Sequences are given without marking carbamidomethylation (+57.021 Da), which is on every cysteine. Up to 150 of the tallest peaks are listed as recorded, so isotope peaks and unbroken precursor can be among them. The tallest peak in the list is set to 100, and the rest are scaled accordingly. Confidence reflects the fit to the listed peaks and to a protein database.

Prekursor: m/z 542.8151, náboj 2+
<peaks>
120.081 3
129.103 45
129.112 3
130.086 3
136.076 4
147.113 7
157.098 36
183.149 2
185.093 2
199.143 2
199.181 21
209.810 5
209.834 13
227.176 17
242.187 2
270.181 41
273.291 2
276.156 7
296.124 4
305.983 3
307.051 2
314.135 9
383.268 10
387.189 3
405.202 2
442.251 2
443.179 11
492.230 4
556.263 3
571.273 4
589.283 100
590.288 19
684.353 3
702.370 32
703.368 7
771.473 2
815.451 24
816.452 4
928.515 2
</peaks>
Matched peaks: y1 at 147.113 | y2 at 276.156 | y3 at 405.202 | y4 at 492.230 | y5 at 589.283 | y6 at 702.370 | y7 at 815.451 | b1 at 157.098 | b2 at 270.181 | b3 at 383.268 | y1-NH3 at 130.086 | y3-H2O at 387.189 | y5-H2O at 571.273 | y6-H2O at 684.353 | a1 at 129.103 | a2 at 242.187 | int PS at 185.093 | int II-CO at 199.181 | int II at 227.176 | int PSE-H2O at 296.124 | int PSE at 314.135 | int PSEE at 443.179 | y5 iso1 at 590.288 | y6 iso1 at 703.368 | y7 iso1 at 816.452
Best match: [Carbamyl]-LIIIPSEEK
Est. probability: 0.90
Error: -1.8 ppm
Backbone bonds with an ion: 8 of 8
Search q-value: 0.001
Protein: Valine--tRNA ligase (valS, Q180A1)
Species: Clostridioides difficile
Measured neutral mass: 1083.616 Da

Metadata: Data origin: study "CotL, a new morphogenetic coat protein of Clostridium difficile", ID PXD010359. Species sampled: Clostridioides difficile 630. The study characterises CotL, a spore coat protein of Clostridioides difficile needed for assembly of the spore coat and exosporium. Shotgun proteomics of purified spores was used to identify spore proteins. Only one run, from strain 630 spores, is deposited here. Conditions of this sample: strain: 630; material: spores; extract: total spore proteins, urea 8 M. The proteins had been digested by trypsin. Instrument: Q Exactive HF (fragmentation by HCD).